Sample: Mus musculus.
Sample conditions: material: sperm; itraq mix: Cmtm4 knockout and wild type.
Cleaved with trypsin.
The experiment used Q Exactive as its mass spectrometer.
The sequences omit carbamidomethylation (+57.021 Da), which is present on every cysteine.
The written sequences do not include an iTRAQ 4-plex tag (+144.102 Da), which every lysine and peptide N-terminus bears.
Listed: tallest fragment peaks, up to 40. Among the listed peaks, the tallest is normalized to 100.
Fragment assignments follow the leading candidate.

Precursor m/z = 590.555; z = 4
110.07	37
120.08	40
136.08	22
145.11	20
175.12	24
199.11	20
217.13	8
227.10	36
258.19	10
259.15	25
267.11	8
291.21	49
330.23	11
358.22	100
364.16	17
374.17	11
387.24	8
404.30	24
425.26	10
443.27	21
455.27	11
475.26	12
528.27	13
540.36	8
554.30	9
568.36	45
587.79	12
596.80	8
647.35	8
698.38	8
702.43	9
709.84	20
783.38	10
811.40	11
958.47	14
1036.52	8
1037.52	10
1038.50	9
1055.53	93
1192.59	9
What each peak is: y1 +R (175.12) | y3 +HL (425.26) | y4 +E (554.30) | y6 +QE (811.40) | y7 +F (958.47) | y8 +P (1055.53) | y8++ (528.27) | y9 +H (1192.59) | y9++ (596.80) | y11++ +PE (709.84) | y12++ +F (783.38) | b1 +N (259.15) | b2 +V (358.22) | b3 +P (455.27) | b4 +L (568.36) | y8-H2O (1037.52) | y8-NH3 (1038.50) | y9-H2O++ (587.79) | a2 (330.23) | a4 (540.36) | int(PE-CO) (199.11) | int(PE) (227.10) | int(EH) (267.11) | int(PEH) (364.16) | int(PEF) (374.17) | imm H (110.07) | imm F (120.08) | whole tag (145.11)
Interpretation: NVPLPEFPEHPFQEEHLR
Assignment confidence: secure
Elemental formula: C106[13C]3H159N28[15N]O30
Share of listed intensity explained: 77%
Source protein: Insulin-degrading enzyme (Ide, Q9JHR7)
Measured neutral mass: 2358.191 Da
Order taken from the database: P5-E6, P8-E9, Q13-E14, H16-L17